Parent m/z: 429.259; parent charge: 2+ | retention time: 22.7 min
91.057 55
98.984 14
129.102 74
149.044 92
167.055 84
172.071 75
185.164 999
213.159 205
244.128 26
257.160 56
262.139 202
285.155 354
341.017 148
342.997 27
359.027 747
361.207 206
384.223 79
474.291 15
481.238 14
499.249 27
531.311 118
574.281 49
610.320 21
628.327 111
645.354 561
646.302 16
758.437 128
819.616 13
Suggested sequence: VINGLVDK, 0.99
Modified residues: none
Chemical formula: C38H68N10O12
Theoretical neutral mass: 856.5018 Da
Bond coverage: 6 of 7
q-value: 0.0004
Organism: Mycolicibacterium smegmatis
Stretches of unproven order: D7-K8
Assigned peaks: 129.10 y1-H2O, 172.07 internal-NG, 185.16 a2, 213.16 b2, 244.13 y2-H2O, 262.14 y2, 285.16 internal-ING, 361.21 y3, 384.22 b4, 474.29 y4, 531.31 y5, 628.33 y6-NH3, 645.35 y6, 758.44 y7

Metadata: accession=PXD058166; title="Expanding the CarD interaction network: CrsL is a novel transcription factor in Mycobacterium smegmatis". The specimen is from Mycolicibacterium smegmatis. Recorded for this sample: material: cells; genotype: CarD-FLAG; treatment: anhydrotetracycline induction; dose: 1 ng/mL anhydrotetracycline; time: exponential phase (6 h); medium: Middlebrook 7H9 with 0.2% glycerol and 0.05% Tween 80; extract: anti-FLAG immunoprecipitation eluate. Cleaved with trypsin. Instrument: Orbitrap Fusion Lumos (fragmentation by HCD).